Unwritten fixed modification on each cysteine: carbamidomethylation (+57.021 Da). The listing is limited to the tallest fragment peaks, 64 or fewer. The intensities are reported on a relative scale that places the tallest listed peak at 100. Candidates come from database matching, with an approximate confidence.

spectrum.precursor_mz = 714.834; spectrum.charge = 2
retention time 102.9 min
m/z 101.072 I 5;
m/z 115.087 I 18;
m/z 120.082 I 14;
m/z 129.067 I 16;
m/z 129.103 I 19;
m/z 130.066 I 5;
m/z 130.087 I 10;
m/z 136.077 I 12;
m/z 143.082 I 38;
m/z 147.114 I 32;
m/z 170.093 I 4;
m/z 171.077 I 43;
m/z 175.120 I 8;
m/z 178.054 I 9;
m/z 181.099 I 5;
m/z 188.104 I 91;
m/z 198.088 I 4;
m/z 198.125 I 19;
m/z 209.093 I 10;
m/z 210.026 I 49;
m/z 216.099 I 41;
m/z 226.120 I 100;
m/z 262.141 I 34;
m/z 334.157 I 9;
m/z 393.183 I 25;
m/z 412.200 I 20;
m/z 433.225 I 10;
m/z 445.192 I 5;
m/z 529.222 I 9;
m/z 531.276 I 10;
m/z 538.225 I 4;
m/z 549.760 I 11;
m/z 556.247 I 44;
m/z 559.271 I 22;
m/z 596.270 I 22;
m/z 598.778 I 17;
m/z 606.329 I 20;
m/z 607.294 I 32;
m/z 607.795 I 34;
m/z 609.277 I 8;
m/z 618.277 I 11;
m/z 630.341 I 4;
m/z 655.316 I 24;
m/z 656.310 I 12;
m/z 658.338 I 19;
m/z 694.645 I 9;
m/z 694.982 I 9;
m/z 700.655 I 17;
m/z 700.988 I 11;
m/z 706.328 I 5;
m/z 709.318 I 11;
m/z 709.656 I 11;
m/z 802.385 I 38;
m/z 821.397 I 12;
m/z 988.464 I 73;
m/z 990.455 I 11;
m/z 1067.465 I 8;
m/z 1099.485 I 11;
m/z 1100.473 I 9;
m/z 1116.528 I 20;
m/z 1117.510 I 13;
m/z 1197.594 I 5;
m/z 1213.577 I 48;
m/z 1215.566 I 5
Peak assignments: imm. Q at 101.072; imm. F at 120.082; y1-H2O at 129.103; y1-NH3 at 130.087; imm. Y at 136.077; y1 at 147.114; a2 at 188.104; b2-H2O at 198.088; int(PQ-CO) at 198.125; b2 at 216.099; int(PQ) at 226.120; y2 at 262.141; int(WF) at 334.157; y3 at 393.183; int(PQW) at 412.200; int(WFV) at 433.225; y8-H2O++ at 549.760; y4 at 556.247; int(PQWF) at 559.271; y9-NH3++ at 598.778; y9++ at 607.294; y9++ isotope at 607.795; b5-H2O at 609.277; y5 at 655.316; int(PQWFV) at 658.338; precursor-NH3++ at 706.328; y6 at 802.385; int(PQWFVY) at 821.397; y7 at 988.464; y8 at 1116.528; y9 at 1213.577
ID: NTPQWFVYMDK
Certainty: 0.99
Runners-up: none close
Elemental formula: C67H93N15O18S | Calculated monoisotopic mass: 1427.6544 Da | Share of listed intensity explained: 66% | Backbone bonds with an ion: 9 of 10

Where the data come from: The digesting enzyme was trypsin. The mass spectrometer used for acquisition was Q Exactive.